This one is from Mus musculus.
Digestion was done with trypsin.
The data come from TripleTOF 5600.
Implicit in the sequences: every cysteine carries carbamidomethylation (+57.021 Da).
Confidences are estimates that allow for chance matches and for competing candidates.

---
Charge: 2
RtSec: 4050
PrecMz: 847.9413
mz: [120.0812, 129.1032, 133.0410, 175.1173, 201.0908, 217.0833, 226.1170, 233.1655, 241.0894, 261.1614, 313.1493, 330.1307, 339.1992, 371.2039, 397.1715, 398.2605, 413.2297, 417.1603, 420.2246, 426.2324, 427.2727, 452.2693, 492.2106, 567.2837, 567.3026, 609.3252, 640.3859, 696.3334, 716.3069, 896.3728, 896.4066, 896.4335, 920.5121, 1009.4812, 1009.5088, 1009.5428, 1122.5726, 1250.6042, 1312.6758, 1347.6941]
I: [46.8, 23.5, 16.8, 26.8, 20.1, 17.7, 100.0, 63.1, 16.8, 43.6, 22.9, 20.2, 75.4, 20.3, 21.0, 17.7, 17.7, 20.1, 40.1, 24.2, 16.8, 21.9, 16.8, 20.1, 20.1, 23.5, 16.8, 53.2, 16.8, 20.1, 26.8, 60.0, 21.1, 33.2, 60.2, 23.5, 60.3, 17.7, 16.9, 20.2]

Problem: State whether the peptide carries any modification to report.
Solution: Nope.

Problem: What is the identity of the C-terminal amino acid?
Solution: Lysine, symbol K.

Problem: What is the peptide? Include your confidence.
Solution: FLSPQLIAEEFCLK
Estimated confidence: very strong
Lower-ranked matches: none found

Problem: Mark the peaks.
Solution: 420.2246 [y3], 567.3026 [y4], 696.3334 [y5], 896.4066 [y7], 1009.5088 [y8], 1122.5726 [y9], 1347.6941 [y11], 261.1614 [b2], 129.1032 [y1-18], 233.1655 [a2], 313.1493 [internal-SPQ], 330.1307 [internal-AEE], 339.1992 [internal-PQL], 426.2324 [internal-LSPQ], 120.0812 [F immonium], 133.0410 [C(cam) immonium]